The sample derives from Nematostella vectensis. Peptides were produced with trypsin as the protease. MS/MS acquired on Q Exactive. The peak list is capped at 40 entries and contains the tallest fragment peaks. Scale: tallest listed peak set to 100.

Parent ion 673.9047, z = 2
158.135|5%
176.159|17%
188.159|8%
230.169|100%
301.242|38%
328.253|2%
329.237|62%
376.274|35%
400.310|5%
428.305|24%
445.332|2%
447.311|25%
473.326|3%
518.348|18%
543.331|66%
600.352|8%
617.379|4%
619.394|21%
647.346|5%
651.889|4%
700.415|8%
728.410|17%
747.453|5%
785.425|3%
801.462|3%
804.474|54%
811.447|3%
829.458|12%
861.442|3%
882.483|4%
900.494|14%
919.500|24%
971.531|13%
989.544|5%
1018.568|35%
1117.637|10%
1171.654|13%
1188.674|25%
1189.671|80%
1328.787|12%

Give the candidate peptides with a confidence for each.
{"[TMT6plex]-VVDGQTAAK[TMT6plex]": "confident, 99%"}

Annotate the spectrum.
230.17 [whole tag], 543.33 [b3], 329.24 [b1], 804.47 [y6], 301.24 [a1], 1018.57 [y8], 376.27 [y1], 447.31 [y2], 919.50 [y7], 428.31 [b2], 619.39 [y4], 518.35 [y3], 728.41 [b5], 900.49 [b7], 971.53 [b8], 829.46 [b6], 600.35 [b4], 700.42 [a5], 400.31 [a2], 747.45 [y5], 882.48 [b7-H2O], 811.45 [b6-H2O], 801.46 [a6]

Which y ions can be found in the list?
y1, y2, y3, y4, y5, y6, y7 and y8.

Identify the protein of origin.
Peptidase S1 domain-containing protein (NEMVEDRAFT_v1g1857, A7RMG1), residues 62 to 70.

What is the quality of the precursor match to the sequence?
From the calculated m/z, 673.9058, an error of -1.7 ppm follows.